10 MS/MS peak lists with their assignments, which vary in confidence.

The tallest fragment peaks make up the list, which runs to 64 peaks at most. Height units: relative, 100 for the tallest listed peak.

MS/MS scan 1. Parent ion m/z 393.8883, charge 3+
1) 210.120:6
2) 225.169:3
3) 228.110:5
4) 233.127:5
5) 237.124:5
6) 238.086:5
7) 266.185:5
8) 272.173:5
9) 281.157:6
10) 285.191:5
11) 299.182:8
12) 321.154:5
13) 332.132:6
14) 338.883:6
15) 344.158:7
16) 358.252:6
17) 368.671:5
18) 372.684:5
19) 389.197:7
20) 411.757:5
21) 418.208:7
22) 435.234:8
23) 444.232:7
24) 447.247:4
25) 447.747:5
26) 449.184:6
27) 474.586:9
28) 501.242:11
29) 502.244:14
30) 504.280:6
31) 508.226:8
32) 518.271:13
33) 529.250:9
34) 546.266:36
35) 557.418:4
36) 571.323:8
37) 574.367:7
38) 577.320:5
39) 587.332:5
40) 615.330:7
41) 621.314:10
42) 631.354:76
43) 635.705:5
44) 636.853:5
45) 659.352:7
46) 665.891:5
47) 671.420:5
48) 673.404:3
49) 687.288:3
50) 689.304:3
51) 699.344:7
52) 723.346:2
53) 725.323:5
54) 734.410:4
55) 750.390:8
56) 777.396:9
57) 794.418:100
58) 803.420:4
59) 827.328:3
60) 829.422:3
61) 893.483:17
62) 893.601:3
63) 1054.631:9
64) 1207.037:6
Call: KGTVYLT[Dehydrated]PYR
Posterior probability: 90%
Calculated monoisotopic mass: 1178.6448 Da
Error: -1.5 ppm
Intensity explained: 46%
Precursor neutral mass: 1178.643 Da
Order taken from the database: K1-T3, P8-R10
Peak labels:
| m/z | ion |
|---|---|
| 321.154 | y2-NH3 |
| 344.158 | T[Dehydrated]PY internal |
| 389.197 | y6-NH3(2+) |
| 418.208 | y3-NH3 |
| 435.234 | y3 |
| 447.247 | y7(2+) |
| 447.747 | y7(2+)+i |
| 501.242 | y4-NH3 |
| 518.271 | y4 |
| 631.354 | y5 |
| 777.396 | y6-NH3 |
| 794.418 | y6 |
| 893.483 | y7 |

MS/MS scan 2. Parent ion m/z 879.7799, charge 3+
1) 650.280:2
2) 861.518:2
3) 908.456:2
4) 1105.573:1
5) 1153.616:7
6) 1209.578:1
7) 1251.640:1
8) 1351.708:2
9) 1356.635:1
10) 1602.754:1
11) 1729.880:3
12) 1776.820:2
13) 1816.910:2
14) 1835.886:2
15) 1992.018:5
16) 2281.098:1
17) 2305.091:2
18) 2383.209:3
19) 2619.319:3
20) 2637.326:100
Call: SIRPETHSP[Oxidation]GMFSWFPIFFPIK
Posterior probability: 50%
Other candidates: SIRPETHSPGM[Oxidation]FSWFPIFFPIK (35%)
Precursor neutral mass: 2636.318 Da
Peak labels (first sequence):
| m/z | ion |
|---|---|
| 861.518 | y7 |
| 908.456 | b8 |
| 1209.578 | b11 |
| 1356.635 | b12 |
| 1729.880 | y14 |
| 1776.820 | b15 |
| 1816.910 | y15 |
| 2281.098 | b19 |
| 2637.326 | prec |

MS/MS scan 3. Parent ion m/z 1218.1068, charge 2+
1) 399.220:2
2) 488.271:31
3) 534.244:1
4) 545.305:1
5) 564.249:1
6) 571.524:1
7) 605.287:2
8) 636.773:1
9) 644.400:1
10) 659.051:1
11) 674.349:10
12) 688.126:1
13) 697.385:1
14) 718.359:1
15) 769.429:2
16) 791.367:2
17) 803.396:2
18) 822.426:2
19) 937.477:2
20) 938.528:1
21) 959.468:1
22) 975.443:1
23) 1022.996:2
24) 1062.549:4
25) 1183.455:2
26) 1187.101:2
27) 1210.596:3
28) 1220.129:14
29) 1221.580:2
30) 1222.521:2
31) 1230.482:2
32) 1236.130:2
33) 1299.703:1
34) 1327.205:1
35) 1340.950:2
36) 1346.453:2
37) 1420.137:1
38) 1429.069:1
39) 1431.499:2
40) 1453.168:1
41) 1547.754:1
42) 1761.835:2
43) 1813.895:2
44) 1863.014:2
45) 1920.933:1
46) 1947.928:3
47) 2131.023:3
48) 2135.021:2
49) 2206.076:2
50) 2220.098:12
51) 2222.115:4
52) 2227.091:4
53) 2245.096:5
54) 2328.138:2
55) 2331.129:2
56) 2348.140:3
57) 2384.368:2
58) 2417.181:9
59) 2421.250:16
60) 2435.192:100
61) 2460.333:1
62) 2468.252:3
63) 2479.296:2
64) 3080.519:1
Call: NTPFLYDLVM[Oxidation]THALEWPSLTA
Posterior probability: 90%
Calculated monoisotopic mass: 2434.1879 Da
Error: +4.6 ppm
Intensity explained: 58%
Precursor neutral mass: 2434.199 Da
Order taken from the database: N1-T2, P3-L14, S18-L19, T20-A21
Peak labels:
| m/z | ion |
|---|---|
| 399.220 | PSLT internal |
| 488.271 | y5 |
| 674.349 | y6 |
| 718.359 | b6-H2O |
| 803.396 | y7 |
| 1022.996 | b17(2+) |
| 1761.835 | b15 |
| 1947.928 | b16 |
| 2220.098 | y19 |
| 2227.091 | b19-H2O |
| 2245.096 | b19 |
| 2328.138 | b20-H2O |
| 2435.192 | prec |

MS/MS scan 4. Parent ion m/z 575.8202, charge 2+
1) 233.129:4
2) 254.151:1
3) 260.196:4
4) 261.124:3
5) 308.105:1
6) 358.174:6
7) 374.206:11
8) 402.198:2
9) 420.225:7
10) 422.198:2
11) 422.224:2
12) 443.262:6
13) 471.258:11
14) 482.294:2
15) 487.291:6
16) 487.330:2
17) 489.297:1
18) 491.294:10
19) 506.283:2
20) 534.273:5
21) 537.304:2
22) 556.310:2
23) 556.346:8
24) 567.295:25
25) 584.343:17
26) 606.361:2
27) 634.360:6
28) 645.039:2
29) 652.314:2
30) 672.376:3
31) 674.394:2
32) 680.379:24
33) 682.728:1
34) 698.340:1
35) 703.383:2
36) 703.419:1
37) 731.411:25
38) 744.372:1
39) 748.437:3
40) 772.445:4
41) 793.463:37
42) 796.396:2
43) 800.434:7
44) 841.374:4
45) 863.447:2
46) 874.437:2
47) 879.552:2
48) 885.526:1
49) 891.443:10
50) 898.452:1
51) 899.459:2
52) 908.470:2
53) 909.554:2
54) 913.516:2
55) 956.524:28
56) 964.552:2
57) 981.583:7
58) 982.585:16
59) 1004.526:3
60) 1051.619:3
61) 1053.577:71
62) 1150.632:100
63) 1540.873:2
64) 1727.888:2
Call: PPYLIFC[Carbamidomethyl]IK
Posterior probability: 99%
Calculated monoisotopic mass: 1149.6256 Da
Error: +0.2 ppm
Intensity explained: 80%
Precursor neutral mass: 1149.626 Da
Order taken from the database: none
Peak labels:
| m/z | ion |
|---|---|
| 233.129 | PY-CO internal |
| 260.196 | y2 |
| 261.124 | PY internal |
| 308.105 | FC[Carbamidomethyl] internal |
| 358.174 | b3 |
| 374.206 | PYL internal |
| 420.225 | y3 |
| 443.262 | a4 |
| 471.258 | b4 |
| 487.291 | PYLI internal |
| 534.273 | LIFC[Carbamidomethyl] internal |
| 537.304 | YLIF internal |
| 556.346 | a5 |
| 567.295 | y4 |
| 584.343 | b5 |
| 634.360 | PYLIF internal |
| 680.379 | y5 |
| 703.419 | a6 |
| 731.411 | b6 |
| 793.463 | y6 |
| 863.447 | a7 |
| 891.443 | b7 |
| 956.524 | y7 |
| 1004.526 | b8 |
| 1053.577 | y8 |
| 1150.632 | prec |

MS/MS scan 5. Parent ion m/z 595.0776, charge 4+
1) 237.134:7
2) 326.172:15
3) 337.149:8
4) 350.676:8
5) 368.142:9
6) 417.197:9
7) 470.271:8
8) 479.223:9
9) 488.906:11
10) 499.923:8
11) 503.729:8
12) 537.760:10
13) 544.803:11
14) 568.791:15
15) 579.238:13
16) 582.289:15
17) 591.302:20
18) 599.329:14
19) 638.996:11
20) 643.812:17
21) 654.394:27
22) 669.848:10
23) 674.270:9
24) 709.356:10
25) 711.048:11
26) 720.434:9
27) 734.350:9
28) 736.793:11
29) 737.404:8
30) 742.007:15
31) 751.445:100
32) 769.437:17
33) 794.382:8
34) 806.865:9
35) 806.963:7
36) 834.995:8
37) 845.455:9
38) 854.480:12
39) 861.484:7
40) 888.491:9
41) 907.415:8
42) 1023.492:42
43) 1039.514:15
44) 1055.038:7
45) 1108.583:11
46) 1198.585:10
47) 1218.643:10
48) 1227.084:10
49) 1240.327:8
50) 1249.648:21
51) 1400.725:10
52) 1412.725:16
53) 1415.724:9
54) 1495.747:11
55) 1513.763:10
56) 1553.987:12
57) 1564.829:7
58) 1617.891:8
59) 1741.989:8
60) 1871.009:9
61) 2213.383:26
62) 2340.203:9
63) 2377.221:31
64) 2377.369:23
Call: PLDPVSYNHILYTLPTLGVHK
Posterior probability: 90%
Calculated monoisotopic mass: 2376.2842 Da
Error: -1.2 ppm
Intensity explained: 31%
Precursor neutral mass: 2376.281 Da
Order taken from the database: P1-D3, P4-H9, T16-K21
Peak labels:
| m/z | ion |
|---|---|
| 326.172 | b3 |
| 503.729 | b9-NH3(2+) |
| 568.791 | b10(2+) |
| 654.394 | y6 |
| 751.445 | y7 |
| 1023.492 | b9 |
| 1249.648 | b11 |
| 1412.725 | b12 |
| 1495.747 | b13-H2O |
| 1513.763 | b13 |

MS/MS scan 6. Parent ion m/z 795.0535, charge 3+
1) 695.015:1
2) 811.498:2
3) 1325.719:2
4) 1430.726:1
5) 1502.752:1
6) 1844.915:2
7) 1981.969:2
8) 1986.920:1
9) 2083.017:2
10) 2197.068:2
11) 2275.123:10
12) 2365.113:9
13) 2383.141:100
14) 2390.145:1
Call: WNTHADFADEC[Carbamidomethyl]PKPELLAIR
Posterior probability: 90%
Calculated monoisotopic mass: 2382.1427 Da
Error: -1.7 ppm
Intensity explained: 83%
Precursor neutral mass: 2382.139 Da
Order taken from the database: A5-D9, E10-K13, P14-R20
Peak labels:
| m/z | ion |
|---|---|
| 695.015 | y18(3+) |
| 811.498 | y7 |
| 1325.719 | y11 |
| 1844.915 | y16 |
| 1981.969 | y17 |
| 2083.017 | y18 |
| 2197.068 | y19 |
| 2383.141 | prec |

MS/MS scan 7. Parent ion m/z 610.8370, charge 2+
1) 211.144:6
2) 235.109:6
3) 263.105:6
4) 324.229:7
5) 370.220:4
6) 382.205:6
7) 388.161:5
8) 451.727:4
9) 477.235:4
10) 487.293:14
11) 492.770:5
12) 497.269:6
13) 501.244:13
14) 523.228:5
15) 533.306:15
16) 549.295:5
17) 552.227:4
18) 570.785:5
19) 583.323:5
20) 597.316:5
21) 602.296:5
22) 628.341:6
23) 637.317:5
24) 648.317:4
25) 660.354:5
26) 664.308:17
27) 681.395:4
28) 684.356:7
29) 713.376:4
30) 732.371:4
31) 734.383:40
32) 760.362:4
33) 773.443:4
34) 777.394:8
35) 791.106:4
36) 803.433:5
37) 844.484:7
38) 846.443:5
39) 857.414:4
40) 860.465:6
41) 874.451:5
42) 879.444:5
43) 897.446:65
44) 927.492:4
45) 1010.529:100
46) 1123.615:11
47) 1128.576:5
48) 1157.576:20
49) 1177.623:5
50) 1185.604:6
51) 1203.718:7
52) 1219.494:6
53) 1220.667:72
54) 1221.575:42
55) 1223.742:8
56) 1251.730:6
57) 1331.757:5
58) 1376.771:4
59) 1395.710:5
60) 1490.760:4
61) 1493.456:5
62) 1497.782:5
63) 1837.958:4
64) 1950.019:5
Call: PILYSNWLSK
Posterior probability: 99%
Calculated monoisotopic mass: 1219.6601 Da
Error: -0.5 ppm
Intensity explained: 53%
Precursor neutral mass: 1219.659 Da
Order taken from the database: S5-N6, L8-K10
Peak labels:
| m/z | ion |
|---|---|
| 211.144 | b2 |
| 324.229 | b3 |
| 388.161 | SNW internal |
| 487.293 | b4 |
| 501.244 | SNWL internal |
| 533.306 | y4 |
| 734.383 | y6 |
| 857.414 | b7-NH3 |
| 874.451 | b7 |
| 879.444 | y7-H2O |
| 897.446 | y7 |
| 1010.529 | y8 |
| 1123.615 | y9 |
| 1220.667 | prec |

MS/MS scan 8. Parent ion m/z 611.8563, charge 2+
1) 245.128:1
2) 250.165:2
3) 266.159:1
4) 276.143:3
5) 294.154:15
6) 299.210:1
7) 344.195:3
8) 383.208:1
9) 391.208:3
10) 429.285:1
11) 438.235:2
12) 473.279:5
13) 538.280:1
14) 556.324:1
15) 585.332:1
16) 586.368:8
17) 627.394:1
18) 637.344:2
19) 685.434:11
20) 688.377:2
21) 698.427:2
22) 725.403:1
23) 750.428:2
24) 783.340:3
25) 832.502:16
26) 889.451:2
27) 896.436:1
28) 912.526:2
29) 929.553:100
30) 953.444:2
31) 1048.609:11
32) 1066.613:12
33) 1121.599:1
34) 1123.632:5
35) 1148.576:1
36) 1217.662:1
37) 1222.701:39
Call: VGHPFVIQLGR
Posterior probability: 99%
Calculated monoisotopic mass: 1221.6982 Da
Error: -0.1 ppm
Intensity explained: 86%
Precursor neutral mass: 1221.698 Da
Order taken from the database: Q8-R11
Peak labels:
| m/z | ion |
|---|---|
| 245.128 | PF internal |
| 266.159 | a3 |
| 276.143 | b3-H2O |
| 294.154 | b3 |
| 344.195 | PFV internal |
| 391.208 | b4 |
| 473.279 | y4 |
| 538.280 | b5 |
| 586.368 | y5 |
| 637.344 | b6 |
| 685.434 | y6 |
| 698.427 | PFVIQL internal |
| 750.428 | b7 |
| 832.502 | y7 |
| 912.526 | y8-NH3 |
| 929.553 | y8 |
| 1066.613 | y9 |
| 1123.632 | y10 |
| 1222.701 | prec |

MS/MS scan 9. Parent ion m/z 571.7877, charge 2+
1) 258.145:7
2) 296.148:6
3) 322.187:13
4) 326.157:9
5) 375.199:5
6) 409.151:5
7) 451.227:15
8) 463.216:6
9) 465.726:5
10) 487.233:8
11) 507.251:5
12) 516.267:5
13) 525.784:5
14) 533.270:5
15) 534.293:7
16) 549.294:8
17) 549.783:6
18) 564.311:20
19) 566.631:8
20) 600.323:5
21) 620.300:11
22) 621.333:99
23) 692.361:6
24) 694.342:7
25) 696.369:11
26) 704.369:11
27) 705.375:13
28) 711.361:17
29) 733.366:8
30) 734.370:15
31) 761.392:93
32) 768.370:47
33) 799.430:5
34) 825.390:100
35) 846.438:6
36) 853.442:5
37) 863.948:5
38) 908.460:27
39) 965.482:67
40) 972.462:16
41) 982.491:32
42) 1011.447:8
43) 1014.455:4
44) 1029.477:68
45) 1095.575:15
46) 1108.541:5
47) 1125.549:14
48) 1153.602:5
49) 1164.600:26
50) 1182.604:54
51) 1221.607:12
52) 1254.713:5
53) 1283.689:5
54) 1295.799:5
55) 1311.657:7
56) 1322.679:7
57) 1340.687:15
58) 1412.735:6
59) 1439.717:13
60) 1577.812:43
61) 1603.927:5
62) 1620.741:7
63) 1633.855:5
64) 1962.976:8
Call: LGFGM[Oxidation]GIEFR
Posterior probability: 99%
Calculated monoisotopic mass: 1141.5590 Da
Error: +1.6 ppm
Intensity explained: 54%
Precursor neutral mass: 1141.561 Da
Order taken from the database: F9-R10
Peak labels:
| m/z | ion |
|---|---|
| 322.187 | y2 |
| 375.199 | b4 |
| 409.151 | GFGM[Oxidation] internal |
| 451.227 | y3 |
| 564.311 | y4 |
| 621.333 | y5 |
| 704.369 | y6-CH4SO |
| 761.392 | y7-CH4SO |
| 768.370 | y6 |
| 825.390 | y7 |
| 908.460 | y8-CH4SO |
| 965.482 | y9-CH4SO |
| 972.462 | y8 |
| 1029.477 | y9 |

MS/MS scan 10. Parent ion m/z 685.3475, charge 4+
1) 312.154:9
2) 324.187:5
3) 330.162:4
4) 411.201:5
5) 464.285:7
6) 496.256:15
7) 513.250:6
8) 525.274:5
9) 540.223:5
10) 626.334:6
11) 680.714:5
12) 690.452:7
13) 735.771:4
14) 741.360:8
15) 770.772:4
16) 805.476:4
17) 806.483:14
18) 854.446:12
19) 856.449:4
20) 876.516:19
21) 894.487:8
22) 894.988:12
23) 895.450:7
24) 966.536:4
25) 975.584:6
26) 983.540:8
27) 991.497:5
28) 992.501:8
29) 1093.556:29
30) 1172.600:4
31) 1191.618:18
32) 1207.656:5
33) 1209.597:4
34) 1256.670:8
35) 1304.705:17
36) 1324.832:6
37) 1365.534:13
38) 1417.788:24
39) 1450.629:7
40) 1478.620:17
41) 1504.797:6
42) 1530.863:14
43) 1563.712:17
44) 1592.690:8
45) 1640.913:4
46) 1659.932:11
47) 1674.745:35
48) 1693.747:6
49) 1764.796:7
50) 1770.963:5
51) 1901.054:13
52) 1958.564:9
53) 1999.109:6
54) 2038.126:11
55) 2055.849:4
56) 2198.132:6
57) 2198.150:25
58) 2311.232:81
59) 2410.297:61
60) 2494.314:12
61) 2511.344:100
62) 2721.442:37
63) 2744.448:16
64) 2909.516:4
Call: FDHM[Oxidation]QQHSGQH[Oxidation]LITAVADLLFGLK
Posterior probability: 10%
Other candidates: FDH[Oxidation]M[Oxidation]QQHSGQHLITAVADLLFGLK (10%); FDHM[Oxidation]QQH[Oxidation]SGQHLITAVADLLFGLK (10%); something unlisted (70%)
Precursor neutral mass: 2737.361 Da
Peak labels (first sequence):
| m/z | ion |
|---|---|
| 464.285 | y4 |
| 690.452 | y6 |
| 805.476 | y7 |
| 876.516 | y8 |
| 975.584 | y9 |
| 1365.534 | b11 |
| 1450.629 | a12 |
| 1478.620 | b12 |
| 1674.745 | b14-H2O |

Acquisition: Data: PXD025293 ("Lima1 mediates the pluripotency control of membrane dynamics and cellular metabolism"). The sample was taken from Mus musculus. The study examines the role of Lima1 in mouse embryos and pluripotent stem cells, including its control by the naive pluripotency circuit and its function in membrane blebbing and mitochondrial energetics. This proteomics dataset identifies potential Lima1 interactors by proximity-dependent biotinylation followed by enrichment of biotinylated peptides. The digestion used trypsin. MS used: timsTOF Pro. The software merged each recognised isotope cluster into one peak at charge 1.